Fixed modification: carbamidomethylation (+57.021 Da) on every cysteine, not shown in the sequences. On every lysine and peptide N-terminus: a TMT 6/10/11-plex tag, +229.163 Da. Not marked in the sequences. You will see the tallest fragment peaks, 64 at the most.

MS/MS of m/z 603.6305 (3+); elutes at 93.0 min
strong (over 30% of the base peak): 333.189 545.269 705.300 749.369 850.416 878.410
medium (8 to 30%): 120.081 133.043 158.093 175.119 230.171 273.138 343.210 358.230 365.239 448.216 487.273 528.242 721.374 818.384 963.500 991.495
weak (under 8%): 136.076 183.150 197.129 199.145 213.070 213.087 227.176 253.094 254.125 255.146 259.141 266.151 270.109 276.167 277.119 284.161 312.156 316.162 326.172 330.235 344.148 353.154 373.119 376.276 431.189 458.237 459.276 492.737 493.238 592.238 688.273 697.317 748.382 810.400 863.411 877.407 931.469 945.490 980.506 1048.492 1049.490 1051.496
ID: QEDFELLCPDGTR (confident)
Formula: C74[13C]4H122N19[15N]O27S
Mass error: +4.6 ppm
Cleavages seen: 11 of 12
Residues the ladder does not order: D3-F4
Annotation:
120.081,immonium F
133.043,immonium C(cam)
158.093,y1-NH3
175.119,y1
213.087,internal PD
227.176,internal LL
230.171,tag ion
259.141,y2-NH3
270.109,internal PDG
273.138,y5++
276.167,y2
277.119,internal FE
316.162,y3-NH3
330.235,a1
333.189,y3
344.148,y6-H2O++
353.154,y6++
358.230,b1
373.119,internal CPD
431.189,y4-NH3
448.216,y4
459.276,a2
487.273,b2
528.242,y5-NH3
545.269,y5
688.273,y6-NH3
705.300,y6
721.374,a4
749.369,b4
818.384,y7
850.416,a5
878.410,b5
931.469,y8
963.500,a6
991.495,b6

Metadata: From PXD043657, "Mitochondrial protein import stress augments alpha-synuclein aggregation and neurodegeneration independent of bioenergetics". Sample organism: Mus musculus. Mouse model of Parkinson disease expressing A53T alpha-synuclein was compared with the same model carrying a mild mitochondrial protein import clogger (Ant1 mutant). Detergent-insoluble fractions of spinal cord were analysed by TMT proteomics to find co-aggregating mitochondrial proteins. The proteins were cleaved with trypsin. Acquisition was done on Orbitrap Fusion Lumos.